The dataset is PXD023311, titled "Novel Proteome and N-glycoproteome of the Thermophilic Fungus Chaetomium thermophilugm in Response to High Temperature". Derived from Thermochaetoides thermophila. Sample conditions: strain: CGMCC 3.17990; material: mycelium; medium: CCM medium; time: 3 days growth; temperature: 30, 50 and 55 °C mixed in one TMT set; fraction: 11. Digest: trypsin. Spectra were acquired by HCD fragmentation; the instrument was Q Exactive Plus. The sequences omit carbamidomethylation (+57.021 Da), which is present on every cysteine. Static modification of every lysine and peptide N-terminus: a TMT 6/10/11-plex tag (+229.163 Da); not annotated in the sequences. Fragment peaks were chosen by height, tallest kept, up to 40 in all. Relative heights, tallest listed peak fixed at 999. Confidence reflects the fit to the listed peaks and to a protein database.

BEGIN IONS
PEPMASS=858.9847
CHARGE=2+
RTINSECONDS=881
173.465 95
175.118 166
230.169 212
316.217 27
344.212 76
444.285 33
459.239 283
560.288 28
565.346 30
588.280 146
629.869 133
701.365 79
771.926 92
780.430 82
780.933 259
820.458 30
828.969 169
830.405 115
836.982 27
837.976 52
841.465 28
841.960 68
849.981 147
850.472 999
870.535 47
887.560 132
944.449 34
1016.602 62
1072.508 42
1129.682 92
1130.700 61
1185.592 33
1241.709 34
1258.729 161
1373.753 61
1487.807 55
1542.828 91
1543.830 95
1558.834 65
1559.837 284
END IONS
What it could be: {"NDEIENQLKR": "confident"}
Theoretical neutral mass: 1715.9572 Da
Error: -1.4 ppm
Share of listed intensity explained: 69%
Protein's organism: Chaetomium thermophilum
Fragment matches:
ion	m/z
y1	175.118
cleaved tag	230.169
a1	316.217
b1	344.212
y5 2+	444.285
b2	459.239
a3	560.288
y7 2+	565.346
b3	588.280
y8 2+	629.869
b4	701.365
b9 2+	771.926
b5	830.405
precursor-H2O 2+	849.981
precursor-NH3 2+	850.472
y5-NH3	870.535
y5	887.560
b6	944.449
y6	1016.602
b7	1072.508
y7	1129.682
b8	1185.592
y8-NH3	1241.709
y8	1258.729
y9	1373.753